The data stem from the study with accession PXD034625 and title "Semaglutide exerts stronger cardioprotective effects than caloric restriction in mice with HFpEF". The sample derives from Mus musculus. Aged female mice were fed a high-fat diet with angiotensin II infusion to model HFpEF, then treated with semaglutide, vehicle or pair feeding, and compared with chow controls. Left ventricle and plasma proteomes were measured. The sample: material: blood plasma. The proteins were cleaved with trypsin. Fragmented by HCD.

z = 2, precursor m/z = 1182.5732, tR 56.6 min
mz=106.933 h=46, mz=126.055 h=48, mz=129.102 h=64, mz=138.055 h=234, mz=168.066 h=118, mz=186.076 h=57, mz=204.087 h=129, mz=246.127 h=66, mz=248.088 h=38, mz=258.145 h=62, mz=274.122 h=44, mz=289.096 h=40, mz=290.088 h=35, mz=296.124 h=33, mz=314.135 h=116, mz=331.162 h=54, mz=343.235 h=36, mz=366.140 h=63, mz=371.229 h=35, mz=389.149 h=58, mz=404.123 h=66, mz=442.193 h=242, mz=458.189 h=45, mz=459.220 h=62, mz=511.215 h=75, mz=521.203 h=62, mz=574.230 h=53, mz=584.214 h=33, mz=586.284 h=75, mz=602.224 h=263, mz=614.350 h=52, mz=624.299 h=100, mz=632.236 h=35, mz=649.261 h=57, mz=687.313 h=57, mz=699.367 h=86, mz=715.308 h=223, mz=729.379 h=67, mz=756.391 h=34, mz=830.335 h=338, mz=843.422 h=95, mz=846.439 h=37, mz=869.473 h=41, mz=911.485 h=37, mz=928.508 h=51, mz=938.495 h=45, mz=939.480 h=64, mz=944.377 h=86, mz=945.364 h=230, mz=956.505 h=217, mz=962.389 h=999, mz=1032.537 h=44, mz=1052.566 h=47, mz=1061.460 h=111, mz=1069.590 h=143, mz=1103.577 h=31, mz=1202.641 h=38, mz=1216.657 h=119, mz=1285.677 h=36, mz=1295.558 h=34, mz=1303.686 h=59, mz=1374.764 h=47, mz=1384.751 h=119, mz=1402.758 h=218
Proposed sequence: SLGLKDDNIIFSVPTDQC(+57.02)IDN - 99%
Elemental formula: C101H162N26O37S | Calculated mass: 2363.1315 Da | Share of listed intensity explained: 69% | Bonds covered: 13 of 20 | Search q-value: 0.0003 | Protein's organism: Mus musculus | Neutral mass: 2363.132 Da
Fragment assignments: 248.09 y2, 521.20 y4, 649.26 y5, 962.39 y8, 1061.46 y9, 1295.56 y11, 258.15 b3, 371.23 b4, 614.35 b6, 729.38 b7, 843.42 b8, 956.51 b9, 1069.59 b10, 1216.66 b11, 1303.69 b12, 1402.76 b13, 632.24 y5-NH3, 944.38 y8-H2O, 945.36 y8-NH3, 938.50 b9-H2O, 939.48 b9-NH3, 1052.57 b10-NH3, 1285.68 b12-H2O, 1384.75 b13-H2O, 343.24 a4, 928.51 a9, 1374.76 a13, 246.13 int C(+57.02)I-CO, 274.12 int C(+57.02)I, 289.10 int QC(+57.02), 296.12 int PTD-H2O, 314.14 int PTD, 389.15 int C(+57.02)ID, 404.12 int DQC(+57.02), 442.19 int PTDQ, 458.19 int DDNI, 602.22 int PTDQC(+57.02), 715.31 int PTDQC(+57.02)I